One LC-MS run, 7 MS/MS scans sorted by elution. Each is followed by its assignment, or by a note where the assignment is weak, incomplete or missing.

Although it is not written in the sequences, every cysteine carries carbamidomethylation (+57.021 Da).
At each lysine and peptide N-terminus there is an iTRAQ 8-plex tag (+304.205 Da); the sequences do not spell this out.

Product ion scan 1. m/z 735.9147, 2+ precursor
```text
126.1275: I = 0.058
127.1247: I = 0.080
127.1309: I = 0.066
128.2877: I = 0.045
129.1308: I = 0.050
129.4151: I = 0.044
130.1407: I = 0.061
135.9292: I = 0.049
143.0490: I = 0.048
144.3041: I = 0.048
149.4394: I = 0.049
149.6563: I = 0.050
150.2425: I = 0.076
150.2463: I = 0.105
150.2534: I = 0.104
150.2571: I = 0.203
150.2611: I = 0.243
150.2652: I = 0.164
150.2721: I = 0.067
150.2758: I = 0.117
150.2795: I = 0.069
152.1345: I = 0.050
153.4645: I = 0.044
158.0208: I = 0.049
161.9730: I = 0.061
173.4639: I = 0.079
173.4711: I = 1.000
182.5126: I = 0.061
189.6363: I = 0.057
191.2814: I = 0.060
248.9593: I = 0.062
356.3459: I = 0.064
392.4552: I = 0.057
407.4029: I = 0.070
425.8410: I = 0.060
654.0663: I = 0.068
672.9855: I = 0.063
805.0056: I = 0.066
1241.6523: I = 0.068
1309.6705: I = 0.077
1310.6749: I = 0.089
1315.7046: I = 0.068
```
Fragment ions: no assignments
First choice: unknown

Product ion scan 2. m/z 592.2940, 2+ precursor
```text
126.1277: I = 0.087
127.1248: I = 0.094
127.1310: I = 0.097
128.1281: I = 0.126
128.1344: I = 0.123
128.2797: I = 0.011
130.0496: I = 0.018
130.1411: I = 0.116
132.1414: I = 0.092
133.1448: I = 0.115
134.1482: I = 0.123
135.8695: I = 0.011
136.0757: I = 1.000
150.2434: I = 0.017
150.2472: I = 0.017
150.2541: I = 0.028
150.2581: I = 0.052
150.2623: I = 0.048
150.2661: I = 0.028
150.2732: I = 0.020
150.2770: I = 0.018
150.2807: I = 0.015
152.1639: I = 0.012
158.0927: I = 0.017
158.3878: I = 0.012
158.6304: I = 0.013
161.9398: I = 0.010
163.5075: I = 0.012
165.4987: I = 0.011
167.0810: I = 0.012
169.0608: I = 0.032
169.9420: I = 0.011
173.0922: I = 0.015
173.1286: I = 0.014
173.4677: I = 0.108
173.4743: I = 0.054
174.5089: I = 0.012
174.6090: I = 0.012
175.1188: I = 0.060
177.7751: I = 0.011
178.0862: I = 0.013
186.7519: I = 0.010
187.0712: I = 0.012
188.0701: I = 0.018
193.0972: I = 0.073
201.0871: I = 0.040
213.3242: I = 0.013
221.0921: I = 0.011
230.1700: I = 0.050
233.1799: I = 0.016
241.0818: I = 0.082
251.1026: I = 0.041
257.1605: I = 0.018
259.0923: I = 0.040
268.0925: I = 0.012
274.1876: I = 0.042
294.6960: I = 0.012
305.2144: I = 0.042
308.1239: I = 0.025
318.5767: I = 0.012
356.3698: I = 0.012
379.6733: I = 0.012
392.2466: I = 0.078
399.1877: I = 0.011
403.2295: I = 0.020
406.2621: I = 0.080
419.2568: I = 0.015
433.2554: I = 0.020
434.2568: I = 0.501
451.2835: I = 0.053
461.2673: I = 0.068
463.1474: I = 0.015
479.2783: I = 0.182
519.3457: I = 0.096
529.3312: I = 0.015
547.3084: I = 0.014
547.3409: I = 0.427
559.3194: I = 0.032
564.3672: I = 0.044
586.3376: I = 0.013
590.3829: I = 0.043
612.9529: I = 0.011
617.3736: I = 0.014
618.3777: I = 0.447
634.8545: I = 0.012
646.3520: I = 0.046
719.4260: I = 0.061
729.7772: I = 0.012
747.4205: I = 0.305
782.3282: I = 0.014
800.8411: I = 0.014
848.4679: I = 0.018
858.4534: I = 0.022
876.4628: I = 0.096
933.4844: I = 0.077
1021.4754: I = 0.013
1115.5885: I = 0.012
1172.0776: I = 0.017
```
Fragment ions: no assignments
First choice: unknown

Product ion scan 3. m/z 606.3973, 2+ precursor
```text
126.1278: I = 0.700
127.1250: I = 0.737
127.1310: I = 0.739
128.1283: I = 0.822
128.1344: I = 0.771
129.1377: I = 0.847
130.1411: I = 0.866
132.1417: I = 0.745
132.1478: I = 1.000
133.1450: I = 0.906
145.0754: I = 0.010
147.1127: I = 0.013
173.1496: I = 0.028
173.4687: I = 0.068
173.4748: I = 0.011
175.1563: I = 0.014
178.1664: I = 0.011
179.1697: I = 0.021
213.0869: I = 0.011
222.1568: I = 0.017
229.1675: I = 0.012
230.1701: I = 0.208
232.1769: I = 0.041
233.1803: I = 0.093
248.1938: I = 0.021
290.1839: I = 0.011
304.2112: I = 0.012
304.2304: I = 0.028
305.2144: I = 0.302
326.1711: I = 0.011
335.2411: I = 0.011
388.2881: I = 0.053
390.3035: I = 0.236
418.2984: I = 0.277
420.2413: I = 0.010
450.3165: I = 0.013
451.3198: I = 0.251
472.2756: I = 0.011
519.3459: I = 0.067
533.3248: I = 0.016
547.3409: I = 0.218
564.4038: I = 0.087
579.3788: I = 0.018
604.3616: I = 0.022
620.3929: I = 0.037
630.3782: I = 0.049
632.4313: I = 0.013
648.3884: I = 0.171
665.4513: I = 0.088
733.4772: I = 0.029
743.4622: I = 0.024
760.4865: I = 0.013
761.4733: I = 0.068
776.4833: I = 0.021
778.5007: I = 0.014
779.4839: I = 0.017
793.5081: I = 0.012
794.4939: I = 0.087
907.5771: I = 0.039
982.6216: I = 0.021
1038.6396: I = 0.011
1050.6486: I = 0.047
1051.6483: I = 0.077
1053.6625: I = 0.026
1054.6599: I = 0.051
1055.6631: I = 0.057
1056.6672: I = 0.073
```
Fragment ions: no assignments
First choice: no peptide assigned

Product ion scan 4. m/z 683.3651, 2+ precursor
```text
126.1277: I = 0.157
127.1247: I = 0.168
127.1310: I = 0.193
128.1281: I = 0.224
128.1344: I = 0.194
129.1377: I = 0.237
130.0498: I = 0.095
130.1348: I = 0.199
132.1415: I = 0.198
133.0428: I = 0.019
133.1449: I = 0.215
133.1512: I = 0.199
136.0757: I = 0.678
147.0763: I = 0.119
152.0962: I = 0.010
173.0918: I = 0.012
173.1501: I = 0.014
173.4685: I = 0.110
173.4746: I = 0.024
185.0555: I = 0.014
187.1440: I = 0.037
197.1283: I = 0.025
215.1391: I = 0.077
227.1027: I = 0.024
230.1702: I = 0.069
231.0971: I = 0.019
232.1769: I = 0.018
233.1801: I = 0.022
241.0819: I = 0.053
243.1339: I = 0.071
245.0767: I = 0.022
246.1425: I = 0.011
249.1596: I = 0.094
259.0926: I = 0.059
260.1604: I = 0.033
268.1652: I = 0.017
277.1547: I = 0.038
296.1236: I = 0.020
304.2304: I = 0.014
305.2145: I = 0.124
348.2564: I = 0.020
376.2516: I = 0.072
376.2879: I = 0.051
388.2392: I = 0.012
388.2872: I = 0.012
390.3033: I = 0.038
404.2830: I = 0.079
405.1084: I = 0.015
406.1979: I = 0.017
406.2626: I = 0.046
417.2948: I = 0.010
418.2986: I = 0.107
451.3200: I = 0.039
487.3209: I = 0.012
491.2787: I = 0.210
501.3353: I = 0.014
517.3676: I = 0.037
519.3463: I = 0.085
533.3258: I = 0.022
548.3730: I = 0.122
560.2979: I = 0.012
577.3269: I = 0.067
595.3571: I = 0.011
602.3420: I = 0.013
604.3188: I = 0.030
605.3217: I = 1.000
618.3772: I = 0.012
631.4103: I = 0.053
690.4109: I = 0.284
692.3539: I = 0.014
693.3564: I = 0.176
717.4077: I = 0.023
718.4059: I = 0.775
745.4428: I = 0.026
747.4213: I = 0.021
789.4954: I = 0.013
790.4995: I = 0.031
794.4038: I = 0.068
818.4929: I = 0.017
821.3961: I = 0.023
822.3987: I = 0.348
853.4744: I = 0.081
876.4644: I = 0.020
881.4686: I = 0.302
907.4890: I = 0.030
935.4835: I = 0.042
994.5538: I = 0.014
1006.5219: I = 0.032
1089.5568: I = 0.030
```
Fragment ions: no assignments
First choice: unidentified

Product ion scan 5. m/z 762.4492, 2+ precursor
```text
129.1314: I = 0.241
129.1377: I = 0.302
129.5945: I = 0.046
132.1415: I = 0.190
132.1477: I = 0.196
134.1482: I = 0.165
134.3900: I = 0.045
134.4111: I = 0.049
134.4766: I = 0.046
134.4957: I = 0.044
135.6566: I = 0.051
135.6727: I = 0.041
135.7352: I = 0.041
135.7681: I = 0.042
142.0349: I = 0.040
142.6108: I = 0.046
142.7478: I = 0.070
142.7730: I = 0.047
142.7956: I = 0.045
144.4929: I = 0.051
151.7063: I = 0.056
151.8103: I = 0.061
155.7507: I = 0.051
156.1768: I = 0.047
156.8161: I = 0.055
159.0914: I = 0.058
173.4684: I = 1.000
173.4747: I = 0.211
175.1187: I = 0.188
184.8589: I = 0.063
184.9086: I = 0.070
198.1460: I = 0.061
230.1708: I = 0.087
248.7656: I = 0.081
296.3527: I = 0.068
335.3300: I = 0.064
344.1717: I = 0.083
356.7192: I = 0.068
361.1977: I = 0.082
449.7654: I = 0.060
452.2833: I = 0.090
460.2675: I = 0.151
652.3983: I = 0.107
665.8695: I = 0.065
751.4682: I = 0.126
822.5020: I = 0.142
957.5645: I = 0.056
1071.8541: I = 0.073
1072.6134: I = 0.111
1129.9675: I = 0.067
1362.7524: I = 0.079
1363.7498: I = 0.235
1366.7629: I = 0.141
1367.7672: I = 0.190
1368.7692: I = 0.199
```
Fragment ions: {"y_1 +R": 175.12, "y_2 +W": 361.20, "y_3 +V": 460.27, "y_9": 1072.61, "b_1 +F": 452.28, "b_3 +SI": 652.40, "b_4 +V": 751.47, "b_5 +A": 822.50, "y_2-17": 344.17, "imm(W)": 159.09}
First choice: FSIVALEVWR [very high]

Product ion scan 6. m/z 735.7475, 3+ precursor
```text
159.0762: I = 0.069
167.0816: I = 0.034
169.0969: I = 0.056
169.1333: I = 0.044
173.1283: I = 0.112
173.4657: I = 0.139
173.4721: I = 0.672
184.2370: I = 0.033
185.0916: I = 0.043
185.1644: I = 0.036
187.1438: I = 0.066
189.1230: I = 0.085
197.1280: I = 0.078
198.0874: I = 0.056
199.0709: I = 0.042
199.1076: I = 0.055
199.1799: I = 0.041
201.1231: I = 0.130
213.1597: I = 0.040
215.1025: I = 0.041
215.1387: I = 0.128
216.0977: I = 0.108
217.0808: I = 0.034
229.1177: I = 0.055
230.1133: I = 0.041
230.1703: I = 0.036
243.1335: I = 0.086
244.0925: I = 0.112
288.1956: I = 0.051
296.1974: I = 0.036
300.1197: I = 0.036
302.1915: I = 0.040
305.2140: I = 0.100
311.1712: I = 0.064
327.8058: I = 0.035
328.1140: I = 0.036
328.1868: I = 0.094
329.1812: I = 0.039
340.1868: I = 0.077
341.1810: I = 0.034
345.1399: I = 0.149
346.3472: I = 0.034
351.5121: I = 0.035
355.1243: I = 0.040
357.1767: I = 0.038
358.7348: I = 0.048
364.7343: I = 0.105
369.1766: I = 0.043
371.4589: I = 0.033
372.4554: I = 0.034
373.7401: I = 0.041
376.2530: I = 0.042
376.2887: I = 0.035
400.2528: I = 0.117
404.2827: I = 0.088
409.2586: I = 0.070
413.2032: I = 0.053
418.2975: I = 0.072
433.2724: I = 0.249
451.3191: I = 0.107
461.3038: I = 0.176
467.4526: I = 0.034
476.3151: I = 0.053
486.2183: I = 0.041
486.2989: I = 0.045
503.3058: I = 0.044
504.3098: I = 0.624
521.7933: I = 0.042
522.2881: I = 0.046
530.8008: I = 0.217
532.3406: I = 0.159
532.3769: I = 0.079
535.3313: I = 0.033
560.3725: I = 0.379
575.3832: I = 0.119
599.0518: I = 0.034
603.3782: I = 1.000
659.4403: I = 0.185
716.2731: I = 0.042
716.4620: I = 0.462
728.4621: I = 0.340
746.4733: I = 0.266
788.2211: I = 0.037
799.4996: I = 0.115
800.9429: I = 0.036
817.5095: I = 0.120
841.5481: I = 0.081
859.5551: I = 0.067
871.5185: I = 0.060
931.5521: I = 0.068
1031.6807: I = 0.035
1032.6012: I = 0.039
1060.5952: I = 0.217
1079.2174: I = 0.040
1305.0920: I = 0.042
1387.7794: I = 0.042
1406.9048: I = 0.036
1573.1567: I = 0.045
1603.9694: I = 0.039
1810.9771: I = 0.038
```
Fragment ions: {"y_2 +LG": 189.12, "b_1 +Q": 433.27, "b_2 +A": 504.31, "b_3 +V": 603.38, "b_4 +I": 716.46, "b_5 +T": 817.51, "b_6 +N": 931.55, "b_7 +E": 1060.60, "b_10 +LVD": 1387.78, "b_2-18": 486.30, "b_5-18": 799.50, "a_2": 476.32, "a_3": 575.38, "a_7": 1032.60, "int. GAS-18": 198.09, "int. GAS": 216.10, "int. TGA": 230.11, "int. ITN-18": 311.17, "int. LVD": 328.19, "int. ITN": 329.18, "int. TNE": 345.14, "int. NEL": 357.18, "intact tag": 305.21}
First choice: QAVITNELVDIITGASSLG [high]

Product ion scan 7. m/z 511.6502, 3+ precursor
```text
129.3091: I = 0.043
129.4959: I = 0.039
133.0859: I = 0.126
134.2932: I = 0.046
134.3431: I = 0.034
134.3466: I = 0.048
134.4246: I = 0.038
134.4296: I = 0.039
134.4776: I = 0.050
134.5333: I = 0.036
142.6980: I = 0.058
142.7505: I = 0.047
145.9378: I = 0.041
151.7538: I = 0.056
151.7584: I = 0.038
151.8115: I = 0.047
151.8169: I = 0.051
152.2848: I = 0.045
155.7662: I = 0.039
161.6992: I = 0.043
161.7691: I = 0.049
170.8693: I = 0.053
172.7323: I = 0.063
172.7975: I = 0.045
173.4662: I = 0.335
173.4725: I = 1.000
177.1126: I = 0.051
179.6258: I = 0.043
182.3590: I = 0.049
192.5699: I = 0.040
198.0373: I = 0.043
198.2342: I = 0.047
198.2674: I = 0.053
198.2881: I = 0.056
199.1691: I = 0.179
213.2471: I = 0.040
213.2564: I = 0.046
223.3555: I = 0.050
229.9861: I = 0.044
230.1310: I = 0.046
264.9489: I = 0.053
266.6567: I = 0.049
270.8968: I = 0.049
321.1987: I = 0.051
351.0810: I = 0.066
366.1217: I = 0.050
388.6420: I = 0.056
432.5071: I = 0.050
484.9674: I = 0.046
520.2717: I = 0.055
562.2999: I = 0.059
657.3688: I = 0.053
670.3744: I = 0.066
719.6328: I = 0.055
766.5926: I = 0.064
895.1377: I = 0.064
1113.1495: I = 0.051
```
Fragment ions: no assignments
First choice: unidentified

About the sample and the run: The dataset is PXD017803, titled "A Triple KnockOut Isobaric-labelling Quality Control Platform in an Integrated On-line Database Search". The sample was taken from Saccharomyces cerevisiae. The study presents a quality control platform for isobaric-tag (TMTpro) quantification built on a Triple Knock-Out yeast digest standard, in which knockout channels reveal ratio compression from ion interference. Labelled standard digests are acquired with different acquisition methods to compare interference and instrument performance. Yeast digests labelled with TMTpro following the SL-TMT protocol; analysed on Orbitrap Fusion/Fusion Lumos by real-time search SPS-MS3 or high-resolution MS2. Proteins were cut into peptides with trypsin. Fragment ions were generated by HCD.